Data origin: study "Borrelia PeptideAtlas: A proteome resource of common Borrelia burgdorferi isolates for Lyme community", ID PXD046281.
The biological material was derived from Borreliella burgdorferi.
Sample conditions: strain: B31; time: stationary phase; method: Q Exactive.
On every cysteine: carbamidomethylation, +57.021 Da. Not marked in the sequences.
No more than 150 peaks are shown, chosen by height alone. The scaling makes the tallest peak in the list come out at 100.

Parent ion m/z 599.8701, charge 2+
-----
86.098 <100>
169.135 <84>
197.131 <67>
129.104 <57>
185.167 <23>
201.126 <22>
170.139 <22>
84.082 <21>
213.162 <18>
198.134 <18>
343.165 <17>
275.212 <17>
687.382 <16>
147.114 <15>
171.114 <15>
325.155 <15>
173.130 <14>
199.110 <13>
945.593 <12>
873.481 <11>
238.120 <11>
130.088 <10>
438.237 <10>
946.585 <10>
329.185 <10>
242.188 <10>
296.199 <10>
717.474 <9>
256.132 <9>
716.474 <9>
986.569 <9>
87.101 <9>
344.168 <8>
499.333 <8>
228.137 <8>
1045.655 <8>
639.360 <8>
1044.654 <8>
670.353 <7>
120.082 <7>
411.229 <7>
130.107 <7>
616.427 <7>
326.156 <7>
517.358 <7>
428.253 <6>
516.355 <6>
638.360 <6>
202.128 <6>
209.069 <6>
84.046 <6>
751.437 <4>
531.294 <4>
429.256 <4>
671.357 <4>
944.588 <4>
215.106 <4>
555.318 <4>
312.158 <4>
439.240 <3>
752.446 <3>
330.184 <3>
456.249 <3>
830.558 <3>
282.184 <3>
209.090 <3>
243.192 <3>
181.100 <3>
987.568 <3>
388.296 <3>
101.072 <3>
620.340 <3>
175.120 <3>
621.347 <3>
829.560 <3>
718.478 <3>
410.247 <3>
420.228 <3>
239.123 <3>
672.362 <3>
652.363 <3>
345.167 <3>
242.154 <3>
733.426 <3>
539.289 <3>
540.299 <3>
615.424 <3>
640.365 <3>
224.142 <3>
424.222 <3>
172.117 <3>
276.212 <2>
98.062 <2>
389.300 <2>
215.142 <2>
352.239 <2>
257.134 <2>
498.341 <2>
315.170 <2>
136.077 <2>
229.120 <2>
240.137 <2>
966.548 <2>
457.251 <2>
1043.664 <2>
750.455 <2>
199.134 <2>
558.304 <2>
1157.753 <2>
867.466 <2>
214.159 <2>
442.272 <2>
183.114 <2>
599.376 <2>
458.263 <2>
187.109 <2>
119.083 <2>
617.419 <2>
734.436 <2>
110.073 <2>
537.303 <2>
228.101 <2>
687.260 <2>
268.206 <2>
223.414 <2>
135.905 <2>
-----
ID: [Acetyl]-IVDLTVQLKK
Probability correct: 0.99
Molecular formula: C55H99N13O16
Monoisotopic mass: 1197.7333 Da
Share of listed intensity explained: 30%
Observed mass: 1197.726 Da
Order not fixed by the main ion series: none
Identified fragments:
Imm-L/I: 86.098
y1-H2O: 129.104
Imm-K-NH3: 84.082
y2: 275.212
y1: 147.114
y1-NH3: 130.088
int(TVQ): 329.185
y6: 716.474
Imm-L/I M+1: 87.101
y4-NH3: 499.333
y1-H2O M+1: 130.107
y4: 516.355
Imm-Q-NH3: 84.046
y8: 944.588
int(TVQ) M+1: 330.184
y3: 388.296
Imm-Q: 101.072
y7: 829.560
y5: 615.424
y2 M+1: 276.212
y4-H2O: 498.341
y9: 1043.664
int(LTVQ): 442.272